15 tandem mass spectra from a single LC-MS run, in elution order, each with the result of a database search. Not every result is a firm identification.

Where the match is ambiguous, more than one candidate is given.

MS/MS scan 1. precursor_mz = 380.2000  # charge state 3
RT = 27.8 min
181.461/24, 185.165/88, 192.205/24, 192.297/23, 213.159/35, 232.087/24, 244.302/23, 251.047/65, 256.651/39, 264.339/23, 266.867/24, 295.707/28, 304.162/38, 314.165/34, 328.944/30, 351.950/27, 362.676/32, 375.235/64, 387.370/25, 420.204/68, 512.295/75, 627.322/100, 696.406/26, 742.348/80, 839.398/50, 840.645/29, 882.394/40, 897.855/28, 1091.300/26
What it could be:
1. IVSPDDHSLR [0.99]
Assignments:
627.32 y5
185.17 a2
742.35 y6
512.30 y4
420.20 y7^2+
375.24 y3
839.40 y7
256.65 y4^2+
213.16 b2
314.17 y5^2+
362.68 y6-H2O^2+

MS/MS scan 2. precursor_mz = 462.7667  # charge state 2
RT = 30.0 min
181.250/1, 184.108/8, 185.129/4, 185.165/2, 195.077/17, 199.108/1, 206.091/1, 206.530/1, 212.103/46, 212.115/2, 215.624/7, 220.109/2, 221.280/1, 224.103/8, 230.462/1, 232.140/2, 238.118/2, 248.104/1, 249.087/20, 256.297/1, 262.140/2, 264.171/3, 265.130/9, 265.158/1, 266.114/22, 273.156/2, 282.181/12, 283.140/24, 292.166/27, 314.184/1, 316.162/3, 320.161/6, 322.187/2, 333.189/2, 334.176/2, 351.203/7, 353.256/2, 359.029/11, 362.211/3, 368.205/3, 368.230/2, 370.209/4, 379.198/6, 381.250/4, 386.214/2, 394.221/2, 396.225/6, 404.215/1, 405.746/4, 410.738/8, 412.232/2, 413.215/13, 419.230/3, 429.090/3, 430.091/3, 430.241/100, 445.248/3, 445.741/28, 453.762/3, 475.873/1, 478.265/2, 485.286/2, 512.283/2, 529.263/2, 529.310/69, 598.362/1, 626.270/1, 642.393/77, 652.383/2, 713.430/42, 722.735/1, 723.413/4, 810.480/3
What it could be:
1. NPAIVPTGR [0.99]
Assignments:
430.24 y4
642.39 y6
529.31 y5
212.10 b2
713.43 y7
283.14 b3
266.11 b3-NH3
195.08 b2-NH3
413.22 y4-NH3
282.18 internal-PAI
265.13 b3-H2O
184.11 a2
215.62 y4^2+
379.20 b4-NH3
396.23 b4
381.25 internal-PAIV
405.75 y8^2+
185.13 internal-AI
810.48 y8
316.16 y3-NH3
453.76 precursor-H2O^2+
412.23 y4-H2O
368.23 a4
333.19 y3
478.27 b5-NH3
512.28 y5-NH3
232.14 y2
265.16 y5^2+
199.11 internal-PT

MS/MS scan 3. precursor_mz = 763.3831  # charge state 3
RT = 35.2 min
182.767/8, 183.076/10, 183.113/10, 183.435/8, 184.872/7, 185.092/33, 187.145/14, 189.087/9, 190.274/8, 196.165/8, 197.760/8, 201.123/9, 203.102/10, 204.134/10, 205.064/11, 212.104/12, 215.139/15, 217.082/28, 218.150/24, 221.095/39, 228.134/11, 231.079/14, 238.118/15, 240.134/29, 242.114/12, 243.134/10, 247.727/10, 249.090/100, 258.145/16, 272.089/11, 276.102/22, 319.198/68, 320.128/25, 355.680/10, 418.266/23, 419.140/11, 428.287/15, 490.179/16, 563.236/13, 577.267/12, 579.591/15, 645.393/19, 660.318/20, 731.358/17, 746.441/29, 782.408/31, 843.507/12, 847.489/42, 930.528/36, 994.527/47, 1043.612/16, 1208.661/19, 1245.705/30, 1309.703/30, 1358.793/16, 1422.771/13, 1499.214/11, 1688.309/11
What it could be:
1. M[+15.9949]TASSDEKITTIM[+15.9949]TTNLVTAK [0.99]
Assignments:
249.09 b2
319.20 y3
994.53 y9
847.49 y8
221.10 a2
930.53 y9-CH4SO
185.09 b2-CH4SO
1245.71 y12-CH4SO
1309.70 y12
746.44 y7
240.13 internal-EK-H2O
320.13 b3
218.15 y2
418.27 y4
1208.66 y11
645.39 y6
1043.61 y10-CH4SO
1358.79 y13-CH4SO
258.15 internal-EK
215.14 internal-IT
231.08 b2-H2O
187.15 internal-IT-CO
419.14 internal-SSDE
228.13 internal-NL
203.10 internal-TT
201.12 y2-NH3

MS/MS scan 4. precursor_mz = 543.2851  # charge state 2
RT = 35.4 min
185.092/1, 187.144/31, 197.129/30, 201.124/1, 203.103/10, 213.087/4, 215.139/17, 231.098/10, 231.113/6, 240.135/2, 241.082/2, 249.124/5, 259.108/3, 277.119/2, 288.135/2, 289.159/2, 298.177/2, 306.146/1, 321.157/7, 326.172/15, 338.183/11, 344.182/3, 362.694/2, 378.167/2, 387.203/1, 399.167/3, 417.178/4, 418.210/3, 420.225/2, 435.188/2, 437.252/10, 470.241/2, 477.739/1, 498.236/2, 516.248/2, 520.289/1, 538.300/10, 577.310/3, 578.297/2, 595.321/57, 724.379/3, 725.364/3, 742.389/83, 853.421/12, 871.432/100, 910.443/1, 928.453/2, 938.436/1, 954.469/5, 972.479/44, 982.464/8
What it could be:
1. LTEFGTVYR [0.99]
Assignments:
871.43 y7
742.39 y6
595.32 y5
972.48 y8
187.14 a2
197.13 b2-H2O
215.14 b2
326.17 b3-H2O
853.42 y7-H2O
338.18 y2
231.10 internal-TE
538.30 y4
437.25 y3
203.10 internal-TE-CO
321.16 y2-NH3
954.47 y8-H2O
249.12 internal-EF-CO
213.09 internal-TE-H2O
724.38 y6-H2O
577.31 y5-H2O
344.18 b3
725.36 y6-NH3
259.11 internal-EF-H2O
289.16 y5-H2O^2+
420.23 y3-NH3
362.69 y6-H2O^2+
277.12 internal-EF
288.14 internal-FGT-H2O
378.17 internal-TEF
435.19 internal-TEFG
578.30 y5-NH3
306.15 internal-FGT
477.74 y8-H2O^2+
201.12 internal-TV
520.29 y4-H2O

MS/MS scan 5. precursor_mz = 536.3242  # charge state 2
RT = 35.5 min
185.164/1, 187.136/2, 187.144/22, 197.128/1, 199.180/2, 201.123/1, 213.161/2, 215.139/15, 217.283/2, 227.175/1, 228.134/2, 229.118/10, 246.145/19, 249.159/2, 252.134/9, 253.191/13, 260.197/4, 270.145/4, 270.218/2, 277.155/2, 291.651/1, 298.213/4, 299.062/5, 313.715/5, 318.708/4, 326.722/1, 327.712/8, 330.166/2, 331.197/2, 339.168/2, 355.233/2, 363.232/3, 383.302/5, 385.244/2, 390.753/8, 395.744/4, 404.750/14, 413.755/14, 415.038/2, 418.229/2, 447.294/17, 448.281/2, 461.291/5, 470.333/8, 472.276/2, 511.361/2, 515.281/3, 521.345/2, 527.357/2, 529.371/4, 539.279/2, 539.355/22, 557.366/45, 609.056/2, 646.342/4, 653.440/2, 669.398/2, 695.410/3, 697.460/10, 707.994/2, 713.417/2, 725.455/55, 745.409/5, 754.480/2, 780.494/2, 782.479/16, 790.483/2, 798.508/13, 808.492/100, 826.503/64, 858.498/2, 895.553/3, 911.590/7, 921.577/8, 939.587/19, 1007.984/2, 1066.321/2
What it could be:
1. LVAAIISGAEK [0.70]
Assignments:
725.46 b8
697.46 a8
330.17 y3-NH3
355.23 b4
213.16 b2
185.16 a2
Probable co-eluting peptide: TLIVVESPSK, 2+, precursor 536.82. Ions: b2 215.14, y3 331.20, y4 418.23, y6 646.34, y7 745.41, y8 858.50

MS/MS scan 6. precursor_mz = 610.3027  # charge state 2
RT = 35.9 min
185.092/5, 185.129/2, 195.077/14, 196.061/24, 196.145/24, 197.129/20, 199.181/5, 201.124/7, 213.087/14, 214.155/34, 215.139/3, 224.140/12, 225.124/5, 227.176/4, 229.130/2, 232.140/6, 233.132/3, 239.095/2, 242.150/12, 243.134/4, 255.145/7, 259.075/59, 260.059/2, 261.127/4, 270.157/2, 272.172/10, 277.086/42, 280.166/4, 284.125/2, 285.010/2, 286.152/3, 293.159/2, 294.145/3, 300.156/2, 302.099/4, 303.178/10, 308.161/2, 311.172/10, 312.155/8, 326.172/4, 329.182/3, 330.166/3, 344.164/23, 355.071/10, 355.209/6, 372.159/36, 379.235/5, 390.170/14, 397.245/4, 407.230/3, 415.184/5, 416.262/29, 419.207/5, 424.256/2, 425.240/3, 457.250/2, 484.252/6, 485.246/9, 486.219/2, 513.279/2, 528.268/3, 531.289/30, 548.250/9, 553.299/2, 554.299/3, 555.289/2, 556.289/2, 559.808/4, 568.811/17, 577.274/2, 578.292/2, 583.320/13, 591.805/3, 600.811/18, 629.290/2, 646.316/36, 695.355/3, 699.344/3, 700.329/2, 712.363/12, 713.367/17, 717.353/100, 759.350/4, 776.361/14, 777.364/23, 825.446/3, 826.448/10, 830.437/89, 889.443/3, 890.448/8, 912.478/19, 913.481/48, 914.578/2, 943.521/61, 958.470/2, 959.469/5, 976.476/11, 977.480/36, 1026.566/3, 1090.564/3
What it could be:
1. EM[+15.9949]ILADDIAGR [0.99]
Assignments:
717.35 y7
830.44 y8
943.52 y9
259.08 b2-H2O
277.09 b2
372.16 b3-H2O
646.32 y6
531.29 y5
416.26 y4
390.17 b3
213.09 b2-CH4SO
303.18 y3
485.25 b4-H2O
232.14 y2
199.18 internal-IL-CO
415.18 internal-LADD
326.17 b3-CH4SO
227.18 internal-IL
302.10 internal-ADD
261.13 internal-M[+15.9949]I
286.15 y3-NH3
1026.57 y10-CH4SO
1090.56 y10
233.13 internal-M[+15.9949]I-CO
699.34 y7-H2O
700.33 y7-NH3
513.28 y5-H2O
185.13 internal-LA
300.16 internal-LAD
629.29 y6-NH3
Probable co-eluting peptide: QLSLEVEM[+15.9949]PR, 2+, precursor 609.31. Ions: b2 242.15, y2 272.17, b3 329.18, y3 419.21, y4 548.25, y6 776.36, y7 889.44, y8 976.48

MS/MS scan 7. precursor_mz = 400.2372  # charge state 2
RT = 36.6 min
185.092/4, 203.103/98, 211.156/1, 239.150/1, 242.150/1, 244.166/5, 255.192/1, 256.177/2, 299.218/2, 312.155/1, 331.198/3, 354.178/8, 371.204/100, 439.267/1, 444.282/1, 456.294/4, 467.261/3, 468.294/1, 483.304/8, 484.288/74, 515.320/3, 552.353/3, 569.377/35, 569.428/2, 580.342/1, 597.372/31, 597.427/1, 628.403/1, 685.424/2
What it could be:
1. RVDIIPS [0.98]
Assignments:
371.20 b3
203.10 y2
484.29 b4
569.38 a5
597.37 b5
354.18 b3-NH3
456.29 a4
185.09 y2-H2O
467.26 b4-NH3
256.18 b2
580.34 b5-NH3
239.15 b2-NH3
Probable co-eluting peptide: LGIALSPK, 2+, precursor 399.76. Ions: y2 244.17, y3 331.20, y4 444.28, y5 515.32, y6 628.40, y7 685.42

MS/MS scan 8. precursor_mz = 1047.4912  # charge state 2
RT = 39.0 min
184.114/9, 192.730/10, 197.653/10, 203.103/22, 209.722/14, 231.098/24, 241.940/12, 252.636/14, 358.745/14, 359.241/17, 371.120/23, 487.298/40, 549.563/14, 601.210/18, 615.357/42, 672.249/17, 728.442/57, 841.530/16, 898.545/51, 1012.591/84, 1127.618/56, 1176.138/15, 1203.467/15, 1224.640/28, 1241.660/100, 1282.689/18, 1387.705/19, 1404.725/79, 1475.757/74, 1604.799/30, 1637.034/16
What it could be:
1. TEDGSEAYNDNGILQQAIR [0.99]
Assignments:
1241.66 y11
1012.59 y9
1404.73 y12
1475.76 y13
728.44 y6
1127.62 y10
898.55 y8
615.36 y5
487.30 y4
1604.80 y14
1224.64 y11-NH3
231.10 b2
203.10 a2
1387.71 y12-NH3
601.21 b6-H2O
359.24 y3
672.25 b7-H2O
841.53 y7

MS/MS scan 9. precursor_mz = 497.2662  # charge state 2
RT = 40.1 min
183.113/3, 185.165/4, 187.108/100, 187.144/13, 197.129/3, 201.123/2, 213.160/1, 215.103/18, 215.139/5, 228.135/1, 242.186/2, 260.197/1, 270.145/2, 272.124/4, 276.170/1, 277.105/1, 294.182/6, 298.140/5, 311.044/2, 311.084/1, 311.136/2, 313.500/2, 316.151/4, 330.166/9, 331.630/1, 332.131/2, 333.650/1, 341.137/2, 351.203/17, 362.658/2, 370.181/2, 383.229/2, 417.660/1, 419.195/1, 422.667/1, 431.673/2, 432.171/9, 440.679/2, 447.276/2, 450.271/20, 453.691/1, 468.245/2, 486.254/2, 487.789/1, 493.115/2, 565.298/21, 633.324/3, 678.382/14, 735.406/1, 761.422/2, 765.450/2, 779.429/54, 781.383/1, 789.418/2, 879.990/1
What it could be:
1. DVTIDVGFK [0.99]
Assignments:
187.11 a2
779.43 y7
565.30 y5
450.27 y4
215.10 b2
351.20 y3
678.38 y6
187.14 internal-TI-CO
330.17 internal-TID
294.18 y2
215.14 internal-TI
298.14 b3-H2O
272.12 internal-DVG
316.15 b3
197.13 internal-TI-H2O
183.11 internal-VT-H2O
761.42 y7-H2O
201.12 internal-VT
276.17 y2-H2O
419.20 internal-DVGF

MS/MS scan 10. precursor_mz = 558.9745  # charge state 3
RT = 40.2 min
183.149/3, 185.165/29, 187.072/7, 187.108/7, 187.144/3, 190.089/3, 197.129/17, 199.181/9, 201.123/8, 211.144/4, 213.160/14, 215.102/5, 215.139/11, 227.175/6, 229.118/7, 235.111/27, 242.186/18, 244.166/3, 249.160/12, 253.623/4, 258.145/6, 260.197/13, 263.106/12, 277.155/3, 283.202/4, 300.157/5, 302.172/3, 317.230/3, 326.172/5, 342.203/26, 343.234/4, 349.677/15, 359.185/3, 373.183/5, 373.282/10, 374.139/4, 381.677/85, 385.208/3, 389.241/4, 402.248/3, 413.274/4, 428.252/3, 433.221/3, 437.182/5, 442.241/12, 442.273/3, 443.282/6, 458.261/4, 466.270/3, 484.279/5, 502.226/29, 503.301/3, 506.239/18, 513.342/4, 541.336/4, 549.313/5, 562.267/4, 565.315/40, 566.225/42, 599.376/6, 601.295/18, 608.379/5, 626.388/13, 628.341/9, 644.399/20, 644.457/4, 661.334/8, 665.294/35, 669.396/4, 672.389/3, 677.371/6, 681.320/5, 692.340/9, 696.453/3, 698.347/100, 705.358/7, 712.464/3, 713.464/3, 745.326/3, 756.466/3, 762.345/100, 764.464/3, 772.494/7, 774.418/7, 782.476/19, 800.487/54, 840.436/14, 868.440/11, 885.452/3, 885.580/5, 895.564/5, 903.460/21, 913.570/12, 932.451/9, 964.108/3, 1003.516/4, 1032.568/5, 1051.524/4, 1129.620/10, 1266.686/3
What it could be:
1. KITISTVGLPVEM[+15.9949]DR [0.99]
Assignments:
698.35 y6-CH4SO
762.35 y6
381.68 y6^2+
800.49 b8
566.23 y4
665.29 y5
502.23 y4-CH4SO
644.40 b6
782.48 b8-H2O
242.19 b2
601.30 y11-H2O^2+
349.68 y6-CH4SO^2+
626.39 b6-H2O
913.57 b9
932.45 y8
772.49 a8
258.15 internal-TVG
437.18 y3
895.56 b9-H2O
373.18 y3-CH4SO
326.17 internal-PVE
885.58 a9
343.23 b3
302.17 internal-TIS
745.33 y6-NH3
Probable co-eluting peptide: KAFGVSDYLSVPM[+15.9949]SR, 3+, precursor 558.28. Ions: b5 503.30, y4 506.24, y6 692.34, b7 705.36

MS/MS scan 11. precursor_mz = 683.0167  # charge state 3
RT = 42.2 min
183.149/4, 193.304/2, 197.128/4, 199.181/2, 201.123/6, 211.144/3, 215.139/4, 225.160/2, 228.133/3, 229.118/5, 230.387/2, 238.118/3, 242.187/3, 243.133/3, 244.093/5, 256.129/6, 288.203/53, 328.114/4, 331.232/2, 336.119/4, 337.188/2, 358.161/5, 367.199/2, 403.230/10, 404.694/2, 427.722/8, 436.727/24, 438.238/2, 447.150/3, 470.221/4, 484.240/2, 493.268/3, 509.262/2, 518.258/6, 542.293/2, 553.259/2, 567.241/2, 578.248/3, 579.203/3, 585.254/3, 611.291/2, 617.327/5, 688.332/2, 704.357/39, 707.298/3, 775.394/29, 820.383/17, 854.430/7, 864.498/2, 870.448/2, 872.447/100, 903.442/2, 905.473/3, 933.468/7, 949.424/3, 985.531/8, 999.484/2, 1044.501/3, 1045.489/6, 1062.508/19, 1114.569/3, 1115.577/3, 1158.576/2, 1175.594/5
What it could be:
1. LKNEGYDIELPASVDDLR [0.99]
Assignments:
872.45 y8
288.20 y2
704.36 y6
775.39 y7
436.73 y8^2+
1062.51 b9
820.38 b7
403.23 y3
985.53 y9
427.72 y8-H2O^2+
933.47 b8
854.43 y8-H2O
1045.49 b9-NH3
201.12 internal-DI-CO
518.26 y4
256.13 internal-PAS
617.33 y5
229.12 internal-DI
244.09 internal-NE
358.16 internal-DIE
1175.59 b10
183.15 internal-LP-CO
215.14 internal-IE-CO
470.22 internal-PASVD
336.12 internal-GYD
243.13 internal-IE
1115.58 y10 13C
211.14 internal-LP
1114.57 y10
242.19 b2
585.25 internal-PASVDD
1044.50 b9-H2O
493.27 y9^2+
905.47 a8
238.12 internal-PAS-H2O
1158.58 b10-NH3
542.29 b5
688.33 b6-NH3
225.16 b2-NH3

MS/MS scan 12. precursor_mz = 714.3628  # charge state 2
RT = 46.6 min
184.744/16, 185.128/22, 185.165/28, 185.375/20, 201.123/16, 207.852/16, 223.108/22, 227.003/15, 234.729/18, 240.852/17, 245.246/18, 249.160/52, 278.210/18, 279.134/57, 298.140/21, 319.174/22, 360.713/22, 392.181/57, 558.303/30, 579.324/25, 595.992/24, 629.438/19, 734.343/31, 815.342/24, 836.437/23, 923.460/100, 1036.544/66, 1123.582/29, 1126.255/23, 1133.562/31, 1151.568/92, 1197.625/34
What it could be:
1. LYDLSQELFSGR [0.99]
Assignments:
923.46 y8
1151.57 y10
1036.54 y9
392.18 b3
249.16 a2
1133.56 y10-H2O
579.32 y5
836.44 y7
319.17 y3
201.12 internal-LS

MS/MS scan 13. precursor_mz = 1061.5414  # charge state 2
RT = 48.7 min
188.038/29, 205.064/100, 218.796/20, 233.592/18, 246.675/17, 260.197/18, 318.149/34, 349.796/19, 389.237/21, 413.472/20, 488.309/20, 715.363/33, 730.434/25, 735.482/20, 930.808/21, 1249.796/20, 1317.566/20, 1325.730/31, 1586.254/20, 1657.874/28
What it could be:
1. GM[+15.9949]IFSGTSPNGDLVEIVELK [0.90]
Assignments:
205.06 b2
318.15 b3
1325.73 y12
1657.87 y16
730.43 y6
389.24 y3
488.31 y4
260.20 y2

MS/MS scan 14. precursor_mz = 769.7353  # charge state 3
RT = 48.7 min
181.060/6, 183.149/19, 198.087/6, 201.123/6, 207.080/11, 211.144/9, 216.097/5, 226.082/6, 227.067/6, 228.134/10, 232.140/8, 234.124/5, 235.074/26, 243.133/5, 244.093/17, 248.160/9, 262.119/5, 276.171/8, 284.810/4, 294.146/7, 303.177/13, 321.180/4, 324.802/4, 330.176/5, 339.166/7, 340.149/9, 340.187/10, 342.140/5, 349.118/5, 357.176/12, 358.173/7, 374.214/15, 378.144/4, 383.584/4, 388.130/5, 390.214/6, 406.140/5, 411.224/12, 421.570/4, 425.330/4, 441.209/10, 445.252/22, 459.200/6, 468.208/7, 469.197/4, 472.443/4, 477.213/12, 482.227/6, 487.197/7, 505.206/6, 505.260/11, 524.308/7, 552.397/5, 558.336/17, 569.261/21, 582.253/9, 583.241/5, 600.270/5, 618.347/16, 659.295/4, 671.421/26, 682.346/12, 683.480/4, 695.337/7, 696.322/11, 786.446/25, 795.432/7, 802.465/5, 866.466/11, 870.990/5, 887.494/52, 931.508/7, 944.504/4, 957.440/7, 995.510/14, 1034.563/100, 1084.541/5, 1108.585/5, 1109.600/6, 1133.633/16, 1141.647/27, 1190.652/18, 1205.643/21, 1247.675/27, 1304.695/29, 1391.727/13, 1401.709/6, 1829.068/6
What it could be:
1. QDLENINFKPIEAIISSM[+15.9949]TK [0.99]
Assignments:
1141.65 y11-CH4SO
1205.64 y11
569.26 y5
244.09 b2
618.35 y6-CH4SO
995.51 y9
357.18 b3
682.35 y6
411.22 internal-PIEA
696.32 b6-NH3
505.26 y5-CH4SO
866.47 y8
340.19 internal-PIE
340.15 b3-NH3
582.25 b5-H2O
248.16 y2
468.21 b4-H2O
931.51 y9-CH4SO
695.34 b6-H2O
795.43 y7
339.17 b3-H2O
524.31 internal-PIEAI
957.44 b8-NH3
227.07 b2-NH3
226.08 b2-H2O
482.23 y4
390.21 internal-NFK
600.27 b5
802.47 y8-CH4SO
1108.59 y10
1084.54 b9-H2O
583.24 b5-NH3
216.10 a2
469.20 b4-NH3
Probable co-eluting peptide: M[+15.9949]SGGGVFTDILAAAGR, 2+, precursor 769.89. Ions: y2 232.14, b2 235.07, y3 303.18, b4 349.12, y4 374.21, b5 406.14, y5 445.25, b6 505.21, y6 558.34, y7 671.42, y8 786.45, y9 887.49, y10 1034.56, y11 1133.63, y12 1190.65, y13 1247.68, y14 1304.70, y15 1391.73

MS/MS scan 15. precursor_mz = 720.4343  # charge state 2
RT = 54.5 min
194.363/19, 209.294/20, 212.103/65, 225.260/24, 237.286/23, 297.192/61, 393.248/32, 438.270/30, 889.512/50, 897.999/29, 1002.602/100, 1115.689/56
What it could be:
1. GPGLIILIPYIDR [0.90]
Assignments:
1002.60 y8
212.10 b3
1115.69 y9
889.51 y7
438.27 b5

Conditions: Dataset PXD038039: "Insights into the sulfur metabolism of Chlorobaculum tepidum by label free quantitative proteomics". Source organism: Chlorobaculum tepidum TLS. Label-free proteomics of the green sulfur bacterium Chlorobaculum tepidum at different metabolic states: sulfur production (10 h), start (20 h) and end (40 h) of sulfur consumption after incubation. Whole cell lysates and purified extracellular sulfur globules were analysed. Conditions of this sample: material: extracellular sulfur globules; time: 40 hours post incubation. Enzyme used for proteolysis: trypsin. The data were collected using HCD fragmentation.